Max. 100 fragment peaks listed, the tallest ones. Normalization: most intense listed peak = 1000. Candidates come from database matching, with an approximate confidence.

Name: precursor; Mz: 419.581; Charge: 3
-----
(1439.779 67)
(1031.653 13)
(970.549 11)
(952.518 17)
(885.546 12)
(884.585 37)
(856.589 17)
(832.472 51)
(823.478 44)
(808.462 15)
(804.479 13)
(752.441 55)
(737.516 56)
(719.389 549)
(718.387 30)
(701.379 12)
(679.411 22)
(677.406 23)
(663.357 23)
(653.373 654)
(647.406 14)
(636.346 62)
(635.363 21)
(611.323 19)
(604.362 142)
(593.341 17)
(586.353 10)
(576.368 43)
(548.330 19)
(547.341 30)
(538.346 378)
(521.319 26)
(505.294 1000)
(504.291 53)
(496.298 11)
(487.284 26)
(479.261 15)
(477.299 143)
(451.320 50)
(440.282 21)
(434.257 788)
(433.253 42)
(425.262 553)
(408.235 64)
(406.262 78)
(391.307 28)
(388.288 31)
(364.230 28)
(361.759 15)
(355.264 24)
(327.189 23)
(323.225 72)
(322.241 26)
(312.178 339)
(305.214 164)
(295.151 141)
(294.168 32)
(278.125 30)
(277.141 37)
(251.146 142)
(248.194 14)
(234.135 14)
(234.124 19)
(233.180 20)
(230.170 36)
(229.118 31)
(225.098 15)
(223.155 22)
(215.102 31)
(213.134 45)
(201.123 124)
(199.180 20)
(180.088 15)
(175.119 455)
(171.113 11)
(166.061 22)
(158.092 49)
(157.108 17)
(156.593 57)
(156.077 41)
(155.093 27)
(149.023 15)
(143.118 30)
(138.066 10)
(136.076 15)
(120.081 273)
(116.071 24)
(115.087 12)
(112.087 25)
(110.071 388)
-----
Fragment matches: 110.07 immonium H, 112.09 immonium R-NH3, 143.12 int(AV-CO), 156.59 y2++, 157.11 y1-H2O, 158.09 y1-NH3, 171.11 int(AV), 175.12 y1, 201.12 int(DI-CO), 213.13 y3++, 215.10 int(VD), 229.12 int(DI), 294.17 y2-H2O, 295.15 y2-NH3, 305.21 whole tag, 312.18 y2, 327.19 y5++, 406.26 a1, 408.24 y3-NH3, 425.26 y3, 434.26 b1, 477.30 a2, 479.26 int(DILH), 487.28 b2-H2O, 505.29 b2, 521.32 y4-NH3, 538.35 y4, 576.37 a3, 586.35 b3-H2O, 604.36 b3, 635.36 y5-H2O, 636.35 y5-NH3, 653.37 y5, 701.38 b4-H2O, 719.39 b4, 752.44 y6, 804.48 a5, 823.48 y7, 832.47 b5
Top candidate: [TMTpro]-EAVDILHR - very strong
Matched intensity: 80% | Bond coverage: 7 of 7 | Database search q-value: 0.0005

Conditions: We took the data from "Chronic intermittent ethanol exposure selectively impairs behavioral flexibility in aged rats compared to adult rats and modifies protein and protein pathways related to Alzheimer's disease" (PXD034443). Sample: Rattus norvegicus. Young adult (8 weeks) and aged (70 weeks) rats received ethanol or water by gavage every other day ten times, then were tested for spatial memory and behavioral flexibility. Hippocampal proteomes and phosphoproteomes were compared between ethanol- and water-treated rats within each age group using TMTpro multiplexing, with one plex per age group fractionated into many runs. The peptides result from digestion with trypsin. The mass spectrometer was Q Exactive HF.